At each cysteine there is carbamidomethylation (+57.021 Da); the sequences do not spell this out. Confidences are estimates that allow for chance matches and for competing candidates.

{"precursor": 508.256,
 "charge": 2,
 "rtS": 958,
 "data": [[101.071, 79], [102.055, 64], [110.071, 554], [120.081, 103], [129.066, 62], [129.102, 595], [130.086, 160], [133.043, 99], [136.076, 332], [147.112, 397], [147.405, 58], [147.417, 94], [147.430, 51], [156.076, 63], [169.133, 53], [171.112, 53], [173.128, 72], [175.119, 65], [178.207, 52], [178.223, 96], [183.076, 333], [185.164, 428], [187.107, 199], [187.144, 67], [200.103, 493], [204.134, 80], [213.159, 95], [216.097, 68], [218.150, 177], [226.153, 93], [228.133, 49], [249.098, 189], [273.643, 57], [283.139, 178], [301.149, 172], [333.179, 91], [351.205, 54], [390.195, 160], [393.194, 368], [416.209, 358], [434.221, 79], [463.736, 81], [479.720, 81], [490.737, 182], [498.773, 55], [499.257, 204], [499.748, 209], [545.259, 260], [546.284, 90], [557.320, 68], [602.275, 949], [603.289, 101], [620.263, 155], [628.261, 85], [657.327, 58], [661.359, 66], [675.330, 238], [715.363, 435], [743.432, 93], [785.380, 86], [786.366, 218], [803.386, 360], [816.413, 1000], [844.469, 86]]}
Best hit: AQTIGPDDAK, probability 99%
Molecular formula: C42H70N12O17; Theoretical neutral mass: 1014.4982 Da; Intensity explained: 50%; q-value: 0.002; Measured neutral mass: 1014.497 Da; Specificity: one end was not made by the enzyme; Order taken from the database: A1-Q2, P6-D7
Explained peaks: 101.071 (Q immonium) | 129.102 (y1-H2O) | 130.086 (y1-NH3) | 147.112 (y1) | 171.112 (int(IG)) | 183.076 (b2-NH3) | 200.103 (b2) | 218.150 (y2) | 283.139 (b3-H2O) | 301.149 (b3) | 333.179 (y3) | 463.736 (y9-H2O^2) | 499.257 (p-H2O^2) | 499.748 (p-NH3^2) | 545.259 (y5) | 602.275 (y6) | 603.289 (y6 iso1) | 715.363 (y7) | 816.413 (y8)

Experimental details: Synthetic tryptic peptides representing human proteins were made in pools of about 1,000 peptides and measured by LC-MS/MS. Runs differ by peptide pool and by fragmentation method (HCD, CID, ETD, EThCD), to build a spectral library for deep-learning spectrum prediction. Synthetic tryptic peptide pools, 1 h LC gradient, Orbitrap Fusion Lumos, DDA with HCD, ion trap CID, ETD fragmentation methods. Sample details: run type: standard; material: synthetic tryptic peptide pool. Ions fragmented via HCD. The peptides are synthetic standards.